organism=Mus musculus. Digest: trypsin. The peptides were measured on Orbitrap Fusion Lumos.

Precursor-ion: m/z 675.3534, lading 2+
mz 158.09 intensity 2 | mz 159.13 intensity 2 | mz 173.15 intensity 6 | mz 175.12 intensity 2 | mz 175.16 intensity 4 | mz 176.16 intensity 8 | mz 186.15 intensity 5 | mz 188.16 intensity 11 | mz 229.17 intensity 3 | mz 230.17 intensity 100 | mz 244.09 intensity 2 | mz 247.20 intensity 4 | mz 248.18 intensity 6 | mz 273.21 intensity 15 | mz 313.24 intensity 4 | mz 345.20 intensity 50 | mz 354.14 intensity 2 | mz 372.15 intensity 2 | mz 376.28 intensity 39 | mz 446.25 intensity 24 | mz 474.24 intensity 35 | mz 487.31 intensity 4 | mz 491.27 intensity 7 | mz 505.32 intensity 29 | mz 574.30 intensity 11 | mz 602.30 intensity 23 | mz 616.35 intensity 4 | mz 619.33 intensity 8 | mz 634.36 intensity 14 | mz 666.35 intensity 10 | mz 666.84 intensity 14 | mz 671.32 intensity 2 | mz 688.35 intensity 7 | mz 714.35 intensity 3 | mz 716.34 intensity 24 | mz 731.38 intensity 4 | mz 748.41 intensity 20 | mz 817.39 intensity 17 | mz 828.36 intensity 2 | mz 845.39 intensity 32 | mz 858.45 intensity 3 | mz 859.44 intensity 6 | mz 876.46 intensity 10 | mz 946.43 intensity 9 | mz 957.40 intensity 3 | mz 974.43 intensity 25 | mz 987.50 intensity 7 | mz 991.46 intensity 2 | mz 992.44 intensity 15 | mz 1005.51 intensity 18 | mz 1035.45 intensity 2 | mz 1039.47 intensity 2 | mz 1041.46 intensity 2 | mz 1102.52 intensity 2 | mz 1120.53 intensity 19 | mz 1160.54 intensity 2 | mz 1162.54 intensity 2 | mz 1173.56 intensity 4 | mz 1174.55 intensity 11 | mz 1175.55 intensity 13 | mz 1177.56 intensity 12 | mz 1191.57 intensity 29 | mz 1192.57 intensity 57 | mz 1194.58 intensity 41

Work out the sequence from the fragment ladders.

The precursor has m/z 675.3534 and charge 2+, which gives a neutral mass of 1348.692 Da.

The y ladder begins at 19.018 (water plus a proton) and is read from the C-terminus:
y1 376.28: +357.26 = K(+229.16)
y2 505.32: +129.04 = E
y3 634.36: +129.04 = E
y4 748.41: +114.05 = N
y5 876.46: +128.05 = Q
y6 1005.51: +129.05 = E
MH+ exceeds the last y ion by 344.19, corresponding to D with the terminal +229.16

Stepping through the b ions from the N-terminus, beginning from a proton (1.007):
b1 345.20: +344.19 = D with the terminal +229.16
b2 474.24: +129.04 = E
b3 602.30: +128.06 = Q
b4 716.34: +114.04 = N
b5 845.39: +129.05 = E
b6 974.43: +129.04 = E
From: last b ion; to: whole peptide (MH+ - H2O); difference: 357.26 = K(+229.16)

The matching peptide is [TMT6plex]-DEQNEEK[TMT6plex]; 1348.688 Da is its calculated mass.

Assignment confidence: 99%
Peak identities:
| m/z | ion |
|---|---|
| 230.17 | whole tag |
| 244.09 | internal NE |
| 345.20 | b1 |
| 354.14 | internal EQN-H2O |
| 372.15 | internal EQN |
| 376.28 | y1 |
| 446.25 | a2 |
| 474.24 | b2 |
| 487.31 | y2-H2O |
| 505.32 | y2 |
| 574.30 | a3 |
| 602.30 | b3 |
| 616.35 | y3-H2O |
| 634.36 | y3 |
| 666.35 | parent-H2O++ |
| 666.84 | parent-NH3++ |
| 688.35 | a4 |
| 716.34 | b4 |
| 731.38 | y4-NH3 |
| 748.41 | y4 |
| 817.39 | a5 |
| 828.36 | b5-NH3 |
| 845.39 | b5 |
| 858.45 | y5-H2O |
| 859.44 | y5-NH3 |
| 876.46 | y5 |
| 946.43 | a6 |
| 957.40 | b6-NH3 |
| 974.43 | b6 |
| 987.50 | y6-H2O |
| 1005.51 | y6 |